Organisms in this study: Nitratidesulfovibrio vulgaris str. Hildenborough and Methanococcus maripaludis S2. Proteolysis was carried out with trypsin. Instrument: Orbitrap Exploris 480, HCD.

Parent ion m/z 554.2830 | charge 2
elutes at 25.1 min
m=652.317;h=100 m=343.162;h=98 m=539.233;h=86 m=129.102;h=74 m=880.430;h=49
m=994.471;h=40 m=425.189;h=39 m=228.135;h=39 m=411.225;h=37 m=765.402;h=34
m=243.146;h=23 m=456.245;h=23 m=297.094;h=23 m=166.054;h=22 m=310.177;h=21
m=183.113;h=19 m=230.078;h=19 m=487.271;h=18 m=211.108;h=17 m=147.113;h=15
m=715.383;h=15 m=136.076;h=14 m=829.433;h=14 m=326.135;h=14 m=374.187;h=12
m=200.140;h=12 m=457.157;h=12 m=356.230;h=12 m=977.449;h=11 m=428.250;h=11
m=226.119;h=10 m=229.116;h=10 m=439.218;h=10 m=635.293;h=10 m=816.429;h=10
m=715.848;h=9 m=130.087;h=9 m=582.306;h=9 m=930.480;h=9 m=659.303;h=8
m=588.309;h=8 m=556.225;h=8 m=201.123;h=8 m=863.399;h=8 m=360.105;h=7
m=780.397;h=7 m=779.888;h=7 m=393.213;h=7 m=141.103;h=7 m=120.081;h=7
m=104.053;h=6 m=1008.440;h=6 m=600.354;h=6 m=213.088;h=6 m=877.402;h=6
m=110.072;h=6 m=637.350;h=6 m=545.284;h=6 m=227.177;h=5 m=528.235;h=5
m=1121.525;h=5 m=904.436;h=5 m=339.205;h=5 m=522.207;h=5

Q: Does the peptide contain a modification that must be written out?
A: Yes. On the peptide: oxidation on M9.

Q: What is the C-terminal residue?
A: Methionine, written M.

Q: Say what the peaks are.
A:
| m/z | ion |
|---|---|
| 166.05 | y1 +M[Oxidation] |
| 297.09 | y2 +M |
| 425.19 | y3 +K |
| 539.23 | y4 +N |
| 652.32 | y5 +L |
| 765.40 | y6 +L |
| 880.43 | y7 +D |
| 994.47 | y8 +N |
| 228.14 | b2 +IN |
| 343.16 | b3 +D |
| 456.25 | b4 +L |
| 522.21 | y4-NH3 |
| 635.29 | y5-NH3 |
| 816.43 | y7-CH4SO |
| 863.40 | y7-NH3 |
| 977.45 | y8-NH3 |
| 211.11 | b2-NH3 |
| 326.14 | b3-NH3 |
| 439.22 | b4-NH3 |
| 200.14 | a2 |
| 428.25 | a4 |
| 227.18 | int(LL) |
| 230.08 | int(ND) |
| 243.15 | int(NK) |
| 356.23 | int(LNK) |
| 374.19 | int(NKM) |
| 487.27 | int(LNKM) |
| 104.05 | imm. M |

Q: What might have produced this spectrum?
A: INDLLNKMM[Oxidation], probability 99%

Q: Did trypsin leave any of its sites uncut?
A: The peptide has 1, after K7.

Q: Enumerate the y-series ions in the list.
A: y1, y2, y3, y4, y5, y6, y7 and y8.

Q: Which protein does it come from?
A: Large ribosomal subunit protein uL30 (rpl30, Q6LXD2, Methanococcus maripaludis), residues 146 to 154.

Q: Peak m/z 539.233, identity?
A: mz=539.233; ion=y4; description=the last 4 residues (NKMM), charge 1+